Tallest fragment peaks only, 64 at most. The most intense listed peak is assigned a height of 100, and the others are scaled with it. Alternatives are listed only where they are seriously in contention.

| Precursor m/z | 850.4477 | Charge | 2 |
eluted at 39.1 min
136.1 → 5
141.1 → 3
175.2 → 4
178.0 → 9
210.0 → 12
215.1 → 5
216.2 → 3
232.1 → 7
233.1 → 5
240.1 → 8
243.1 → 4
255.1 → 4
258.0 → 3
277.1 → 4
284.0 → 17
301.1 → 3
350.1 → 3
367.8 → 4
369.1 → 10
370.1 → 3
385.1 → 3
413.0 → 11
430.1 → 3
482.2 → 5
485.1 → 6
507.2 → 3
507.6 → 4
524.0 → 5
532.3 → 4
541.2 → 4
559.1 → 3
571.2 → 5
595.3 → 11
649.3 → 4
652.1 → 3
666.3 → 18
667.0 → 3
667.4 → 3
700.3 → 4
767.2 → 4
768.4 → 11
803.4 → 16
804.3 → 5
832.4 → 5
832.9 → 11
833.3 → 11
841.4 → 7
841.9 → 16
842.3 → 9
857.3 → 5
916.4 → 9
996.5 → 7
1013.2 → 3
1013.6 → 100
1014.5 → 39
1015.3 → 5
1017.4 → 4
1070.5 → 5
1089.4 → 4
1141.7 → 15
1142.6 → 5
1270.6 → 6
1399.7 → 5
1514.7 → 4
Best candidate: [+57.0215]-QDEEKPLHALLHGR
Match confidence: medium
Runners-up: QD[+57.0215]EEKPLHALLHGR (very low)
The doubt is over which residue is modified.
Observed mass: 1698.881 Da
Identified fragments for the leading candidate: y9 = 1013.6, y9 iso1 = 1014.5, y6 = 666.3, b2-NH3 = 284.0, y7 = 803.4, y10 = 1141.7, b3-NH3 = 413.0, y5 = 595.3, y3 = 369.1, precursor-NH3++ = 842.3, y8 = 916.4, precursor-H2O++ = 841.4, y2 = 232.1, y9-NH3 = 996.5, y11 = 1270.6, y4 = 482.2, y10++ = 571.2, y12 = 1399.7, y2-NH3 = 215.1, y10 iso1 = 1142.6, y7 iso1 = 804.3, y13 = 1514.7, b4-H2O = 541.2, b8-NH3 = 1017.4, y6-NH3 = 649.3, y12++ = 700.3, b6-NH3 = 767.2, y1 = 175.2, y9++ = 507.2, b3 = 430.1, b2 = 301.1, y3 iso1 = 370.1, b4 = 559.1

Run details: Enzyme used for proteolysis: trypsin. Precursor fragmentation: HCD. Fragments were measured at unit resolution, so match them within 0.5 m/z.